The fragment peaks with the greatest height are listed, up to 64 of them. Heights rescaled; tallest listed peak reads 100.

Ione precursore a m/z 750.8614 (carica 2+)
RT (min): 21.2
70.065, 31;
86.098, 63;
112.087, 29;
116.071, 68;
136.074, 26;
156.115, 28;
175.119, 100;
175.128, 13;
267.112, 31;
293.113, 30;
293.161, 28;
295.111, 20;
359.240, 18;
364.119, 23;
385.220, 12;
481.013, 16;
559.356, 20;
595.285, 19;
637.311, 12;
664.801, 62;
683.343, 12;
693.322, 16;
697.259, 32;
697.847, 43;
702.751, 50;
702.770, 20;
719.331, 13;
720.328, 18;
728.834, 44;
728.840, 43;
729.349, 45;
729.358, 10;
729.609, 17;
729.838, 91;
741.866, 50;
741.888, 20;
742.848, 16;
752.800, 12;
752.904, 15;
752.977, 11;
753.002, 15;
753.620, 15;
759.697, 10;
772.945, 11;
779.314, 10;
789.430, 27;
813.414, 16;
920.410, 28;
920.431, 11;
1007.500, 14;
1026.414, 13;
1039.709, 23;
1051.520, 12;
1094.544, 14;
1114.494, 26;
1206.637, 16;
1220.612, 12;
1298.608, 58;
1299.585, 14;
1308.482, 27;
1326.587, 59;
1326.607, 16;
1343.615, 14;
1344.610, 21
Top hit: MYLGYEYVTAIR with a sodium ion in place of a proton (+21.982 Da) (unlocalised)
Estimated confidence: unlikely, 30%
Next best: none in contention
Neutral mass: 1499.708 Da
Identified fragments:
- 175.119: y1
- 86.098: immonium L/I
- 1298.608: a11
- 112.087: immonium R-NH3
- 136.074: immonium Y
- 295.111: b2
- 559.356: y5
- 359.240: y3
- 1326.607: b11
- 779.314: b6

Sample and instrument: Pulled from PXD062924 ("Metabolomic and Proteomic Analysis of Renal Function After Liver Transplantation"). The sample is from Homo sapiens. Conditions of this sample: run type: pooled QC; method: iterative MS/MS, 4 µl injection, HSA/immunoglobulin depleted. The protein sample was treated with trypsin for digestion. The data were collected using CID fragmentation.